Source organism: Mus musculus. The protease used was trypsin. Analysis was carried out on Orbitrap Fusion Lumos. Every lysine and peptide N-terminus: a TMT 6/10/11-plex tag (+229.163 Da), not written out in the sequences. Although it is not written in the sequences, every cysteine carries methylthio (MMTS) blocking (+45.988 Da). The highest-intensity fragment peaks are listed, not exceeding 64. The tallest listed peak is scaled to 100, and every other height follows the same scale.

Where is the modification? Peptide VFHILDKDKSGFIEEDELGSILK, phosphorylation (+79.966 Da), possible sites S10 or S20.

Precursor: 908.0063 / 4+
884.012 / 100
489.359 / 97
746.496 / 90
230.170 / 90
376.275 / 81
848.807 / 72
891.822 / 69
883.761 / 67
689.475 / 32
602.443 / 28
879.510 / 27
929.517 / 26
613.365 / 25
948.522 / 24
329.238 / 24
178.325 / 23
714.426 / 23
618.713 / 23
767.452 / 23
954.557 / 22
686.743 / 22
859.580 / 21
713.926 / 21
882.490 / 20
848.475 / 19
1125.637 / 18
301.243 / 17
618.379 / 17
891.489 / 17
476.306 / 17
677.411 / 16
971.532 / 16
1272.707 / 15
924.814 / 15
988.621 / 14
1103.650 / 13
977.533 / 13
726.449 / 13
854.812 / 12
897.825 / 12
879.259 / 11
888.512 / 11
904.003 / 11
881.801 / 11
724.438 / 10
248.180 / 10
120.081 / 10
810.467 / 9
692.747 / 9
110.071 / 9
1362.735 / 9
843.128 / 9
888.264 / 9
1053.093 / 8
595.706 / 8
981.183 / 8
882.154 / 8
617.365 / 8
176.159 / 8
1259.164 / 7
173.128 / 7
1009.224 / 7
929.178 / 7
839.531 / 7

S10 carries the modification: VFHILDKDKS[+79.9663]GFIEEDELGSILK. The observation of y4 at 689.475, y5 at 746.496 and y6 at 859.580 is consistent with S10 and inconsistent with S20.

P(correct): 0.99
Interpreted peaks:
110.07	imm. H
120.08	imm. F
230.17	intact tag
301.24	a1
329.24	b1
376.28	y1
476.31	b2
489.36	y2
602.44	y3
613.37	b3
689.48	y4
713.93	b8^2
714.43	b8^2 M+1
726.45	b4
746.50	y5
839.53	b5
859.58	y6
954.56	b6
988.62	y7
1053.09	y15-98^2
1103.65	y8
1125.64	b13-18^2